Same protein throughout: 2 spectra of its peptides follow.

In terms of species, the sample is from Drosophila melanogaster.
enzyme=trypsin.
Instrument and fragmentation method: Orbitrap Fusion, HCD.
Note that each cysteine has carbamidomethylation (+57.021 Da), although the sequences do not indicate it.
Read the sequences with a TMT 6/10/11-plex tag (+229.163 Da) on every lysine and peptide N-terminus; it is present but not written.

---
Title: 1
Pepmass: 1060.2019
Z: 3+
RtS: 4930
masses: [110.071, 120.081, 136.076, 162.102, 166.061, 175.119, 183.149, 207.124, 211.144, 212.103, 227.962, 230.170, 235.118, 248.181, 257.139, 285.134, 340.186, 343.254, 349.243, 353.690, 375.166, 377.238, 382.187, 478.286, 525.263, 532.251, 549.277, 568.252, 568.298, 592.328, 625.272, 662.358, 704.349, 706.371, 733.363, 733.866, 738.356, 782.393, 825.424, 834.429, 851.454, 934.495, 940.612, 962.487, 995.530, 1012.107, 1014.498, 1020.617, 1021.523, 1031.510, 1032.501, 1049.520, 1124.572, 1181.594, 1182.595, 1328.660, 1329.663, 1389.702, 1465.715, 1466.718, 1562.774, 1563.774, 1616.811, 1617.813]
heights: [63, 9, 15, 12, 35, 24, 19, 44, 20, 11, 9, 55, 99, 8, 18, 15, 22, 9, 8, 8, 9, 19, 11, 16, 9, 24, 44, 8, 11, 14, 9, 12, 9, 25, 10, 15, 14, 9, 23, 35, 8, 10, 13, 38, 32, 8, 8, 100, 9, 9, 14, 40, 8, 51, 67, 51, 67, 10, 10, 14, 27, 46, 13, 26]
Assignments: 175.119: y1, 549.277: y4, 662.358: y5, 825.424: y6, 995.530: y8, 1124.572: y9, 1181.594: y10, 1328.660: y11, 1465.715: y12, 733.363: y12 2+, 1562.774: y13, 377.238: b1, 478.286: b2, 592.328: b3, 706.371: b4, 834.429: b5, 962.487: b6, 1049.520: b7, 1616.811: b12, 532.251: y4-NH3, 1031.510: b7-H2O, 1032.501: b7-NH3, 349.243: a1, 934.495: a6, 1021.523: a7, 183.149: internal-PL-CO, 207.124: internal-PH-CO, 211.144: internal-PL, 212.103: internal-PN, 235.118: internal-PH, 257.139: internal-HF-CO, 285.134: internal-HF, 340.186: internal-PLE, 375.166: internal-PNY, 382.187: internal-PHF, 568.252: internal-PHFGE, 568.298: internal-PLELD, 625.272: internal-PHFGEG, 110.071: imm H, 120.081: imm F, 136.076: imm Y, 230.170: whole tag, 733.866: y12 2+ M+1, 1182.595: y10 M+1, 1329.663: y11 M+1, 1466.718: y12 M+1, 1563.774: y13 M+1
Rank 1: FTNNQQSPLELDPHFGEGIYLPNYR
Confidence: 99%

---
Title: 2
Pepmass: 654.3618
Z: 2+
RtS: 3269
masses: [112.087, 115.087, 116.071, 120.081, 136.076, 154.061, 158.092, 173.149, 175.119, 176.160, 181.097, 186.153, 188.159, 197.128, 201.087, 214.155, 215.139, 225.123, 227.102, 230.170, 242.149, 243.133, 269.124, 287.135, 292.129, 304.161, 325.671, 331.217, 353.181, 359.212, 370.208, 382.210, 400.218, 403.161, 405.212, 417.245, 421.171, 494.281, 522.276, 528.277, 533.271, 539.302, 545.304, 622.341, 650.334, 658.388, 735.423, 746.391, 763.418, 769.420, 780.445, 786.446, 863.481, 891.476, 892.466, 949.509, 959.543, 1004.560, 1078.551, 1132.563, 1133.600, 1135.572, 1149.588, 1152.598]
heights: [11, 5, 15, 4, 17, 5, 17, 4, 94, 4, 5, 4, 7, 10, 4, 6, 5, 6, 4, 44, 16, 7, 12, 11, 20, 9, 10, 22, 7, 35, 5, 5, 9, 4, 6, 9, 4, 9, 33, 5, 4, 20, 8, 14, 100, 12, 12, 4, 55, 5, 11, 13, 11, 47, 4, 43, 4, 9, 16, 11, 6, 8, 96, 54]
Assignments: 175.119: y1, 304.161: y2, 417.245: y3, 545.304: y4, 658.388: y5, 786.446: y6, 949.509: y7, 359.212: b1, 522.276: b2, 650.334: b3, 763.418: b4, 891.476: b5, 1004.560: b6, 1133.600: b7, 158.092: y1-NH3, 287.135: y2-NH3, 400.218: y3-NH3, 528.277: y4-NH3, 769.420: y6-NH3, 746.391: b4-NH3, 331.217: a1, 494.281: a2, 622.341: a3, 735.423: a4, 863.481: a5, 214.155: internal-QL-CO, 215.139: internal-LE-CO, 225.123: internal-LE-H2O, 242.149: internal-QL, 243.133: internal-LE, 292.129: internal-YQ, 370.208: internal-QLQ, 405.212: internal-YQL, 533.271: internal-YQLQ, 112.087: imm R-NH3, 136.076: imm Y, 230.170: whole tag
Rank 1: EYQLQLER
Confidence: 99%

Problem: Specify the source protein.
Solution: Glutactin (Glt, P33438).

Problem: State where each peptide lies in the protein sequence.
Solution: FTNNQQSPLELDPHFGEGIYLPNYR (565-589), EYQLQLER (835-842).

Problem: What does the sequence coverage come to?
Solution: A total of 33 of 1026 residues (3%).